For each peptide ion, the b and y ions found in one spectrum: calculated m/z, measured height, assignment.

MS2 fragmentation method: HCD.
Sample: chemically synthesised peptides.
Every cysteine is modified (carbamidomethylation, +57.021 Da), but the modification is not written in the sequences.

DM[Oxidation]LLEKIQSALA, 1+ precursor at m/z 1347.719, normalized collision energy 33
- 263.070 Th, 0.490 (b2)
- 376.154 Th, 1.000 (b3)
- 489.238 Th, 0.500 (b4)
- 618.280 Th, 0.430 (b5)
- 730.446 Th, 0.230 (y7)
- 746.375 Th, 0.120 (b6)
- 859.459 Th, 0.630 (b7)
- 972.572 Th, 0.040 (y9)
- 987.518 Th, 0.180 (b8)
- 1074.550 Th, 0.060 (b9)
- 1085.656 Th, 0.020 (y10)
- 1145.587 Th, 0.070 (b10)
- 1232.692 Th, 0.020 (y11)
- 1258.671 Th, 0.070 (b11)

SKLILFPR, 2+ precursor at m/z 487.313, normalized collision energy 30
- 175.119 Th, 0.030 (y1)
- 216.134 Th, 0.430 (b2)
- 272.172 Th, 0.060 (y2)
- 329.218 Th, 0.240 (b3)
- 419.240 Th, 0.180 (y3)
- 442.302 Th, 0.100 (b4)
- 443.797 Th, 0.050 (y7++)
- 532.324 Th, 0.530 (y4)
- 555.386 Th, 0.030 (b5)
- 645.408 Th, 0.700 (y5)
- 758.492 Th, 1.000 (y6)

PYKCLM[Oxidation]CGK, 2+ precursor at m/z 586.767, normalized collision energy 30
- 147.113 Th, 0.410 (y1)
- 204.134 Th, 0.160 (y2)
- 261.123 Th, 0.560 (b2)
- 364.165 Th, 0.230 (y3)
- 389.218 Th, 0.180 (b3)
- 456.709 Th, 0.620 (y7++)
- 511.200 Th, 0.210 (y4)
- 538.240 Th, 0.740 (y8++)
- 549.249 Th, 0.060 (b4)
- 624.284 Th, 0.280 (y5)
- 662.333 Th, 0.060 (b5)
- 784.315 Th, 0.840 (y6)
- 809.368 Th, 0.090 (b6)
- 912.410 Th, 1.000 (y7)
- 1075.473 Th, 0.440 (y8)